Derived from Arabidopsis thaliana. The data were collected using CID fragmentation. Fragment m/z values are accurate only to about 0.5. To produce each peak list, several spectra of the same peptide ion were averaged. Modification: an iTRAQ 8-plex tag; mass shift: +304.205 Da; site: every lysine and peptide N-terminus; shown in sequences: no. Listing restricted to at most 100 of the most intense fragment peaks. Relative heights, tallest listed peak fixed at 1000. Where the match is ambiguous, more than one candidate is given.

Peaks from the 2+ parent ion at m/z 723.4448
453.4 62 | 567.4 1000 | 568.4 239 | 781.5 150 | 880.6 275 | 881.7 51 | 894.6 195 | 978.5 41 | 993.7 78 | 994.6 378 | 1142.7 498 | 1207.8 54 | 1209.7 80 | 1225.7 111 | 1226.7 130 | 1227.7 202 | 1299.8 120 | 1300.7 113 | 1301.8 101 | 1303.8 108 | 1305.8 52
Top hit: FDITLTK
Probability: 0.98
Modified residues: only the fixed ones; Chemical formula: C53[13C]14H112N14[15N]2O18; Theoretical neutral mass: 1444.8751 Da; Intensity explained: 50%; Protein: NADPH-dependent thioredoxin reductase 3 (NTRC, O22229); Position in protein: 421-427; Taxon: Arabidopsis thaliana; Residues whose order the peaks leave open: I3-T4, T6-K7
Peak labels:
b2 567.4
b2+i 568.4
b4 781.5
b5 894.6
b6-NH3 978.5
y6 994.6